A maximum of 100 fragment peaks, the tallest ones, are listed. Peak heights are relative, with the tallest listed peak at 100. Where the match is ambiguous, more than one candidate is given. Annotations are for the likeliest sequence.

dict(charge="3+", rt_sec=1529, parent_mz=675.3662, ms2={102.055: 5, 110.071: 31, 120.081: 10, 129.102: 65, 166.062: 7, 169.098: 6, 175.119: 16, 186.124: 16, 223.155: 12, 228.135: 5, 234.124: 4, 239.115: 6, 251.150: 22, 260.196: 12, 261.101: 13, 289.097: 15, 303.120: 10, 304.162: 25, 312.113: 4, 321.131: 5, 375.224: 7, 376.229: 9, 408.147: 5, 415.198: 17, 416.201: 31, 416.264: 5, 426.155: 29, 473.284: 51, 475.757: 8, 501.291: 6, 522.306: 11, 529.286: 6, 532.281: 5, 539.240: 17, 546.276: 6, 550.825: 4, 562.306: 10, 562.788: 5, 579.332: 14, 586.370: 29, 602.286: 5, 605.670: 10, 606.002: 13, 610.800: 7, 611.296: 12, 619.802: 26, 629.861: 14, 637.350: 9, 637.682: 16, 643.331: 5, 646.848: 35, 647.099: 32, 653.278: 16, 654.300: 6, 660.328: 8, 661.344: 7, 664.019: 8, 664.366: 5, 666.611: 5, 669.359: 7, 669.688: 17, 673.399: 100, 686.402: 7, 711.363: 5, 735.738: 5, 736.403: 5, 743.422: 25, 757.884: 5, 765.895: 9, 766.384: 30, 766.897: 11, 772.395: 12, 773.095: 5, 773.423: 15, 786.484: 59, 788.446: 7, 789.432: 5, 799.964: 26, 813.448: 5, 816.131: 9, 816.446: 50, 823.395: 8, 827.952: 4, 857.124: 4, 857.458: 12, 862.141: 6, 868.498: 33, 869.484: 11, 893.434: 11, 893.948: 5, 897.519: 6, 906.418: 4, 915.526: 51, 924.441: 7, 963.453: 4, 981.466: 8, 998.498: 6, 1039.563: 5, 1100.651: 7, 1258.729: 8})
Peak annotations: 102.055 -> imm E | 110.071 -> imm H | 175.119 -> y_1+ | 186.124 -> internal GK | 223.155 -> internal HI-CO | 228.135 -> internal IN | 251.150 -> internal HI | 261.101 -> a_2+ | 289.097 -> b_2+ | 312.113 -> internal C(+71.04)H | 408.147 -> b_3-H2O+ | 416.264 -> y_4+ | 426.155 -> b_3+ | 473.284 -> y_5+ | 539.240 -> b_4+ | 546.276 -> b_10-H2O++ | 550.825 -> y_11++ | 579.332 -> y_17+++ | 586.370 -> y_6+ | 610.800 -> b_11-H2O++ | 611.296 -> b_11-NH3++ | 619.802 -> b_11++ | 629.861 -> y_13++ | 637.350 -> y_18+++ | 637.682 -> y_18+++ 13C | 653.278 -> b_5+ | 669.359 -> parent-H2O+++ | 669.688 -> parent-NH3+++ | 673.399 -> y_7+ | 686.402 -> y_14++ | 743.422 -> y_15++ | 786.484 -> y_8+ | 799.964 -> y_16++ | 823.395 -> b_7+ | 868.498 -> y_17++ | 897.519 -> y_9-H2O+ | 906.418 -> b_8-H2O+ | 915.526 -> y_9+ | 924.441 -> b_8+ | 963.453 -> b_9-H2O+ | 981.466 -> b_9+ | 1100.651 -> y_11+ | 1258.729 -> y_13+
Candidates, best first:
- NC(+71.04)HINIGTGKEISIGGLAR (75%)
- something unlisted (25%)
Precursor neutral mass: 2023.077 Da

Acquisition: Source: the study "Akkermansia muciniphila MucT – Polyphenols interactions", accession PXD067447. The sample was taken from Akkermansia muciniphila ATCC BAA-835. Protein cleavage by trypsin. Mass spectrometer Orbitrap Exploris 480, fragmentation HCD.